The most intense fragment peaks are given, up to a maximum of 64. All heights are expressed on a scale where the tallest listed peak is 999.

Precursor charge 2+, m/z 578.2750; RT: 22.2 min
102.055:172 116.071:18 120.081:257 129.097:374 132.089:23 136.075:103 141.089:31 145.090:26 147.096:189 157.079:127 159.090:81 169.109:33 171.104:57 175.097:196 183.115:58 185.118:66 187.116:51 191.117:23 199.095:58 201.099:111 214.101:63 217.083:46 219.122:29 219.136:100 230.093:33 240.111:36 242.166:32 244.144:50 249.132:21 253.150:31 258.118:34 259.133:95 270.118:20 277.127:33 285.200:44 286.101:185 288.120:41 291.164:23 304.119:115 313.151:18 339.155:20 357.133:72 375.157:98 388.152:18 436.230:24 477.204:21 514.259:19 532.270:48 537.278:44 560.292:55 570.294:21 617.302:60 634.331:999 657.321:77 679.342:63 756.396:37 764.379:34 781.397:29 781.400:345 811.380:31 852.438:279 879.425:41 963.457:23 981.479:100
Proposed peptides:
  SSEAFPTNFR - 99%
Formula: C51H74N14O17; Mass error: -0.2 ppm; Bond coverage: 6 of 9; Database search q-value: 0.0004; Peptide ends: one end was not made by the enzyme; Order not shown by the fragments: N8-R10
Ions assigned: y(3) = 436.230, y(4) = 537.278, y(5) = 634.331, y(6) = 781.400, y(7) = 852.438, y(8) = 981.479, y(5)-NH3 = 617.302, y(6)-NH3 = 764.379, b(3)-H2O = 286.101, int SE = 217.083, int SEA = 288.120, int PTN = 313.151, Imm-E = 102.055, Imm-F = 120.081

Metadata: The proteins underwent trypsin digestion.